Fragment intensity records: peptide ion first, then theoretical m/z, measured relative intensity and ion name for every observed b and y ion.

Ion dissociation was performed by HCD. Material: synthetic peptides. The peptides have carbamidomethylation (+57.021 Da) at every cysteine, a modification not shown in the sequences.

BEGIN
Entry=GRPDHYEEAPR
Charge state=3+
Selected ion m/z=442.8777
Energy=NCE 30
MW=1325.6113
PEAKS
	764.3574 42 y6
	726.3318 3 b6
	601.2940 94 y5
	563.2685 100 b5
	557.2516 13 y9++
	528.2307 6 b9++
	508.7253 2 y8++
	492.7121 12 b8++
	472.2514 68 y4
	451.2118 11 y7++
	428.1908 24 b7++
	426.2096 49 b4
	382.6823 8 y6++
	363.6695 26 b6++
	343.2088 31 y3
	282.1379 64 b5++
	272.1717 12 y2
	214.1299 6 b2
	175.1190 9 y1
	172.1080 1 y3++
END

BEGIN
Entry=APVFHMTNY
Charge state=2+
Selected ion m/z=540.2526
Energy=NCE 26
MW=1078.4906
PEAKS
	1008.4608 10 y8
	911.4080 32 y7
	898.4240 31 b8
	812.3396 19 y6
	784.3810 23 b7
	683.3334 13 b6
	665.2712 8 y5
	552.2929 11 b5
	528.2123 5 y4
	504.7340 100 y8++
	456.2076 2 y7++
	449.7156 26 b8++
	415.2340 2 b4
	397.1718 6 y3
	392.6942 5 b7++
	342.1703 1 b6++
	296.1241 24 y2
	268.1656 9 b3
	182.0812 43 y1
	169.0972 24 b2
END

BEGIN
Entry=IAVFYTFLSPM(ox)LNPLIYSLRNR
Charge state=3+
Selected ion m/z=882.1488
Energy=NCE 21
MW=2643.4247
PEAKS
	1181.1249 20 y19++
	1107.5906 21 y18++
	1026.0590 45 y17++
	975.5351 34 y16++
	955.5287 9 b8
	902.0009 53 y15++
	845.4589 100 y14++
	842.4447 16 b7
	801.9429 72 y13++
	753.4165 4 y12++
	695.3763 8 b6
	594.3286 16 b5
	566.3353 10 y9++
	431.2653 16 b4
	284.1969 29 b3
	185.1284 29 b2
END

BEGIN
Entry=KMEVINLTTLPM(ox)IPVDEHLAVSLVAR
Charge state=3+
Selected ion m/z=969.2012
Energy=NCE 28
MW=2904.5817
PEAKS
	1762.9520 10 y16
	1518.8639 4 y14
	1500.8164 13 b13
	1405.7798 89 y13
	1387.7324 10 b12
	1308.7271 7 y12
	1259.2091 4 y23++
	1209.6749 24 y22++
	1209.6586 24 y11
	1153.1328 15 y21++
	1143.6442 57 b10
	1131.5973 4 b20++
	1096.1115 10 y20++
	1096.0787 10 b19++
	1094.6317 9 y10
	1039.5693 30 y19++
	1030.5602 14 b9
	989.0455 12 y18++
	965.5891 14 y9
	938.5217 16 y17++
	929.5125 12 b8
	881.9797 100 y16++
	833.4532 3 y15++
	759.9355 12 y14++
	750.9119 5 b13++
	715.4461 31 y7
	703.3936 94 y13++
	694.3698 10 b12++
	644.4090 11 y6
	620.8521 4 b11++
	605.3329 8 y11++
	601.3378 24 b5
	572.3257 3 b10++
	547.8195 8 y10++
	545.3406 17 y5
	488.2537 19 b4
	483.2982 11 y9++
	458.3085 2 y4
	389.1853 8 b3
	345.2245 3 y3
	260.1427 3 b2
	246.1561 5 y2
	175.1190 7 y1
END

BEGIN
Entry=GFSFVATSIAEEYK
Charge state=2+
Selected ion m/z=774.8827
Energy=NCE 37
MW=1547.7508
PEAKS
	1344.6682 6 y12
	1110.5677 30 y10
	1011.4993 100 y9
	940.4622 50 y8
	839.4146 44 y7
	752.3825 30 y6
	639.2985 73 y5
	568.2613 47 y4
	439.2187 47 y3
	310.1761 78 y2
	292.1292 81 b3
	205.0972 89 b2
	147.1128 40 y1
END

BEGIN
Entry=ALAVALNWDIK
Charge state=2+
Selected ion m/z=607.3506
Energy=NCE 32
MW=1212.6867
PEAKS
	1142.6569 1 y10
	1029.5728 52 y9
	958.5356 40 y8
	859.4672 100 y7
	788.4301 35 y6
	675.3461 24 y5
	561.3031 13 y4
	479.7715 1 y8++
	430.2372 1 y7++
	426.2711 5 b5
	375.2238 8 y3
	355.2340 11 b4
	260.1969 12 y2
	256.1656 67 b3
	185.1284 73 b2
	147.1128 7 y1
END

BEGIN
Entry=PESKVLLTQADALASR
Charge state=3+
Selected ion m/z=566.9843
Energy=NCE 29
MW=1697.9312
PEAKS
	932.4796 21 y9
	831.4319 33 y8
	801.4465 13 y15++
	767.4662 16 b7
	736.9252 15 y14++
	703.3734 100 y7
	654.3821 17 b6
	632.3362 86 y6
	627.3405 13 b12++
	591.8219 28 b11++
	541.2980 17 b5
	534.3084 18 b10++
	517.3093 51 y5
	498.7899 22 b9++
	466.7434 10 y9++
	446.2722 30 y4
	434.7606 7 b8++
	416.2196 9 y8++
	384.2367 11 b7++
	333.1881 37 y3
	262.1510 9 y2
	227.1026 29 b2
	175.1190 33 y1
END

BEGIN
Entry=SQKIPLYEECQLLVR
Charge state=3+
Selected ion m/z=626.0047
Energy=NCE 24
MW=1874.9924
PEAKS
	1376.6515 2 b11
	1209.5933 15 y9
	1088.5623 14 b9
	1046.5299 47 y8
	959.5197 22 b8
	917.4873 80 y7
	894.9875 2 y14++
	851.4476 6 b14++
	830.9582 31 y13++
	830.4771 37 b7
	801.9135 10 b13++
	788.4447 100 y6
	766.9107 14 y12++
	745.3714 15 b12++
	710.3687 63 y11++
	688.8294 16 b11++
	667.4138 53 b6
	661.8423 2 y10++
	628.4141 61 y5
	624.8001 4 b10++
	605.3002 17 y9++
	554.3297 11 b5
	544.7848 20 b9++
	523.7686 9 y8++
	500.3555 56 y4
	480.2635 31 b8++
	459.2473 12 y7++
	457.2769 65 b4
	415.7422 15 b7++
	394.7260 31 y6++
	387.2714 61 y3
	344.1928 18 b3
	334.2105 6 b6++
	314.7107 1 y5++
	277.6685 4 b5++
	274.1874 52 y2
	216.0979 31 b2
	175.1190 47 y1
END

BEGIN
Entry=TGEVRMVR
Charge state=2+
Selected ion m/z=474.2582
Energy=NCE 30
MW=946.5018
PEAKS
	674.3290 10 b6
	561.3290 5 y4
	543.2885 9 b5
	423.7343 11 y7++
	405.2278 20 y3
	395.2236 10 y6++
	387.2024 5 b7++
	330.7023 100 y5++
	288.1190 19 b3
	274.1874 22 y2
	175.1190 74 y1
	159.0764 31 b2
END

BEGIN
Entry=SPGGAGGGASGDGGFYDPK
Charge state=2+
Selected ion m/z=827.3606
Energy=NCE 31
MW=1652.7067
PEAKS
	1469.6292 4 y17
	1412.6077 2 y16
	1410.5557 12 b17
	1355.5862 4 y15
	1284.5491 15 y14
	1227.5277 9 y13
	1170.5062 7 y12
	1132.4653 3 b15
	1113.4847 5 y11
	1042.4476 15 y10
	985.3970 3 b14
	955.4156 8 y9
	928.3755 3 b13
	898.3941 4 y8
	871.3541 7 b12
	783.8446 14 y18++
	783.3672 12 y7
	756.3271 1 b11
	735.3182 2 y17++
	699.3057 3 b10
	669.3243 3 y5
	612.2736 7 b9
	541.2365 2 b8
	522.2559 4 y4
	484.2150 3 b7
	427.1936 4 b6
	370.1721 13 b5
	359.1925 6 y3
	299.1350 10 b4
	244.1656 100 y2
	242.1135 6 b3
	185.0921 9 b2
	147.1128 7 y1
END

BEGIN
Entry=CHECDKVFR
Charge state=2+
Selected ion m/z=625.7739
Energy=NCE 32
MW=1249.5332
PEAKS
	953.4509 94 y7
	824.4083 31 y6
	702.1970 12 b5
	549.3508 41 y4
	545.7585 60 y8++
	477.2291 11 y7++
	427.1394 38 b3
	322.1874 28 y2
	298.0968 100 b2
	175.1190 53 y1
END

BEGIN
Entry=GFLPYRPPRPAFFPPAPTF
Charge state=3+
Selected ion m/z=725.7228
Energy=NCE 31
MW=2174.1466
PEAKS
	1441.7627 1 y13
	1005.5411 4 b18++
	986.0356 2 y17++
	929.4936 21 y16++
	906.4908 100 b16++
	880.9672 1 y15++
	870.9723 8 b15++
	831.4512 1 b7
	822.4459 4 b14++
	773.9195 36 b13++
	734.3984 5 b6
	700.3853 9 b12++
	629.3293 5 y6
	542.8062 1 b9++
	435.2238 1 y4
	364.1867 33 y3
	318.1812 2 b3
	267.1339 13 y2
	205.0972 5 b2
	166.0863 10 y1
END

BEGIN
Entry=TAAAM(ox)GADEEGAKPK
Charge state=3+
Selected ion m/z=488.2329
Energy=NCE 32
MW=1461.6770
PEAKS
	1148.5253 5 y11
	1001.4898 31 y10
	944.4683 8 y9
	873.4312 27 y8
	834.3298 4 b9
	758.4043 11 y7
	705.2872 8 b8
	681.3219 22 y14++
	645.8033 100 y13++
	629.3617 24 y6
	610.2848 50 y12++
	590.2603 4 b7
	574.7662 65 y11++
	519.2231 7 b6
	501.2485 25 y10++
	500.3191 44 y5
	472.7378 4 y9++
	443.2976 5 y4
	437.2193 8 y8++
	379.7058 2 y7++
	372.2605 10 y3
	315.1663 6 b4
	250.6632 6 y5++
	244.1656 47 y2
	244.1292 24 b3
	173.0921 82 b2
	147.1128 6 y1
END

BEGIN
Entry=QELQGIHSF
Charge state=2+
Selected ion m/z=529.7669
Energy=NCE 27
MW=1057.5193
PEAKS
	930.4680 11 y8
	801.4254 47 y7
	688.3413 32 y6
	560.2827 100 y5
	503.2613 11 y4
	499.2511 4 b4
	447.2274 60 b8++
	403.7114 7 b7++
	401.2163 22 y7++
	390.1772 42 y3
	371.1925 25 b3
	344.6743 8 y6++
	258.1085 26 b2
	253.1183 15 y2
	166.0863 26 y1
END